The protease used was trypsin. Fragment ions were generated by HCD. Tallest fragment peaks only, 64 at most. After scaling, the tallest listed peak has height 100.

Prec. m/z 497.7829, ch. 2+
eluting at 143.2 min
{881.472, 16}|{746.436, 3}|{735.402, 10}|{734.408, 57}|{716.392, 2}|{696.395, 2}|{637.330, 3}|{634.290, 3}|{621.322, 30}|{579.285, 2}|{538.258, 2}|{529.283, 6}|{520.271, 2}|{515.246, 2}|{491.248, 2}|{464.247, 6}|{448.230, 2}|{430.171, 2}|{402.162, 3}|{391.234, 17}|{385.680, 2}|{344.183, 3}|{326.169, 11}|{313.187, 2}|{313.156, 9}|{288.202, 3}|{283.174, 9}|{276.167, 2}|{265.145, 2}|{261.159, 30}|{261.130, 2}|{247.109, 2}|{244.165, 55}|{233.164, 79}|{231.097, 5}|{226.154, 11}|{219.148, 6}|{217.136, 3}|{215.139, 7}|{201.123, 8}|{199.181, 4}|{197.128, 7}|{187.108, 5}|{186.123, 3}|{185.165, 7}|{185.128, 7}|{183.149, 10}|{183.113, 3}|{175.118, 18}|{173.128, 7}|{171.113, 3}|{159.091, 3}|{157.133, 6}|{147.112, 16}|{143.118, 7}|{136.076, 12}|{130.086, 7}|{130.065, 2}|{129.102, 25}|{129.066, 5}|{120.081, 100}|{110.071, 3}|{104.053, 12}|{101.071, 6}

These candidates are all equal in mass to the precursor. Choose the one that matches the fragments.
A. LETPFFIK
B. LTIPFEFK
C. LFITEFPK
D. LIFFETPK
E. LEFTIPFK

C

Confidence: 99%
Labelled peaks: {"120.08": "F immonium", "129.10": "y1-H2O", "130.09": "y1-NH3", "147.11": "y1", "197.13": "int. IT-H2O", "215.14": "int. IT", "226.15": "y2-H2O", "231.10": "int. TE", "233.16": "a2", "244.17": "y2", "261.16": "b2", "326.17": "int. ITE-H2O", "344.18": "int. ITE", "391.23": "y3", "491.25": "int. FITE", "520.27": "y4", "621.32": "y5", "716.39": "y6-H2O", "734.41": "y6", "881.47": "y7"}